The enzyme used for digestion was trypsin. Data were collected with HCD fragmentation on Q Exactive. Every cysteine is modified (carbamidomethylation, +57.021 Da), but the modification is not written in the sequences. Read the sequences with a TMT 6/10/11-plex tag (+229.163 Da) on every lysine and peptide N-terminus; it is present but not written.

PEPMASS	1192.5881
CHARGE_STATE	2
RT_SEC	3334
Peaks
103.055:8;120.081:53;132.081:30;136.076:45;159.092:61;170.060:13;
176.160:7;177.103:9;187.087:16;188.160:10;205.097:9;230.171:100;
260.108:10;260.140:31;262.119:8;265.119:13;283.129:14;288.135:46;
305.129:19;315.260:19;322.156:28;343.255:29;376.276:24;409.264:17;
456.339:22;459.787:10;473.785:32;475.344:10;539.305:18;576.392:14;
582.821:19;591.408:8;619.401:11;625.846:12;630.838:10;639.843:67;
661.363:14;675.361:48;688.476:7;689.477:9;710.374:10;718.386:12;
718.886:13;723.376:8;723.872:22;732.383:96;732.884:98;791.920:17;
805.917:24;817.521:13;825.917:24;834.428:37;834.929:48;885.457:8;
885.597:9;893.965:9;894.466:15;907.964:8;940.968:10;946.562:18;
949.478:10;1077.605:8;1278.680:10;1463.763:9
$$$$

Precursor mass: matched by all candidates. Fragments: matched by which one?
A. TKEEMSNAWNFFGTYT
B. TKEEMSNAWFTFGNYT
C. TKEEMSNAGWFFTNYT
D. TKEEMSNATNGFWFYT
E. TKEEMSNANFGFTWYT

E, TKEEMSNANFGFTWYT.

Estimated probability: 0.99
Interpreted peaks:
120.081  F immonium
136.076  Y immonium
159.092  W immonium
230.171  whole tag
265.119  y2-H2O
283.129  y2
675.361  b8 2+
688.476  b2
723.376  b9-H2O 2+
723.872  b9-NH3 2+
732.383  b9 2+
732.884  b9 2+ iso1
805.917  b10 2+
817.521  b3
825.917  b11-NH3 2+
834.428  b11 2+
834.929  b11 2+ iso1
907.964  b12 2+
946.562  b4
949.478  b13-H2O 2+
1077.605  b5
1278.680  b7
1463.763  b9